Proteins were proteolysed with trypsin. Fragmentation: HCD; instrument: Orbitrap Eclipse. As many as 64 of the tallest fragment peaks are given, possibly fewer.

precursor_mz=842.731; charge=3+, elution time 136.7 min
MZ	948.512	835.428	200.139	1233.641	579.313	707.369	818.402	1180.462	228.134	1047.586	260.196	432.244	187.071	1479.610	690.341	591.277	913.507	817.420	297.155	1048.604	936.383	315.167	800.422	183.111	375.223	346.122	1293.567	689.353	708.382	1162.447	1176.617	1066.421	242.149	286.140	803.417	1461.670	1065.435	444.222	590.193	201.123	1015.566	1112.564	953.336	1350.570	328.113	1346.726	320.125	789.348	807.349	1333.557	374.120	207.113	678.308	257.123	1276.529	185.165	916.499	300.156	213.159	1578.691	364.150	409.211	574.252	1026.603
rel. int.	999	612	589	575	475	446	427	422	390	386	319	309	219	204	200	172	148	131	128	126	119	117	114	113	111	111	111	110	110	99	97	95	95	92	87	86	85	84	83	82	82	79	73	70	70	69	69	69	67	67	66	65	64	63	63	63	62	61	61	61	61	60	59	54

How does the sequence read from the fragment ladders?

Precursor m/z = 842.731, charge = 3+, neutral mass = 2525.171 Da.

y series (read from the C-terminus; start 19.018, water plus a proton):
y2 260.196: +241.178 = a gap, perhaps K + L/I
y3 375.223: +115.027 = D
y4 432.244: +57.021 = G
y5 579.313: +147.069 = F
y6 707.369: +128.056 = Q
y7 835.428: +128.059 = Q
y8 948.512: +113.084 = L/I
y9 1047.586: +99.074 = V
y10 1176.617: +129.031 = E
y11 1233.641: +57.024 = G
y12 1346.726: +113.085 = L/I
The last y ion falls 1179.45 short of MH+, which corresponds to a stretch that the mass alone does not identify

From the N-terminus, the b series, with one proton (1.007) as its origin:
b2 228.134: +227.127 = a gap, perhaps A + R, or L/I + N, or Q + V
b3 315.167: +87.033 = S
b5 591.277: +276.110 = a gap, perhaps E + F
b6 678.308: +87.031 = S
b7 807.349: +129.041 = E
b8 936.383: +129.034 = E
b9 1065.435: +129.052 = E
b10 1180.462: +115.027 = D
b12 1350.570: +170.108 = a gap, perhaps A + V, or G + L/I
b13 1479.610: +129.040 = E
b14 1578.691: +99.081 = V

Putting the steps together: <227.127>S<276.110>SEEEDLGEVLQQFGD<241.178>. This is not a full sequence. Leu and Ile weigh the same, so both are written L.

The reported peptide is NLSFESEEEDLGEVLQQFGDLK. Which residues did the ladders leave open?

The gap of 227.127 is NL, calculated 227.127.
The gap of 276.110 is FE, calculated 276.111.
The gap of 241.178 is LK, calculated 241.179.
Total: 2525.181 Da calculated, 2525.171 Da from the precursor.

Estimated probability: 99%
Assignments: {"y8": 948.512, "y7": 835.428, "a2": 200.139, "y11": 1233.641, "y5": 579.313, "y6": 707.369, "y7-NH3": 818.402, "b10": 1180.462, "b2": 228.134, "y9": 1047.586, "y2": 260.196, "y4": 432.244, "internal GE": 187.071, "b13": 1479.610, "y6-NH3": 690.341, "b5": 591.277, "y7-H2O": 817.420, "b3-H2O": 297.155, "b8": 936.383, "b3": 315.167, "internal LS-H2O": 183.111, "y3": 375.223, "internal ESE": 346.122, "y6-H2O": 689.353, "b10-H2O": 1162.447, "y10": 1176.617, "internal LQ": 242.149, "internal DLG": 286.140, "b9": 1065.435, "b4-H2O": 444.222, "internal LS": 201.123, "b12": 1350.570, "internal ESE-H2O": 328.113, "y12": 1346.726, "internal FGD": 320.125, "b7-H2O": 789.348, "b7": 807.349, "internal EED": 374.120, "b6": 678.308, "internal QQ": 257.123, "b11-NH3": 1276.529, "internal VL-CO": 185.165, "internal LGE": 300.156, "internal VL": 213.159, "b14": 1578.691, "internal SFE": 364.150, "y7-H2O^2+": 409.211, "b5-NH3": 574.252}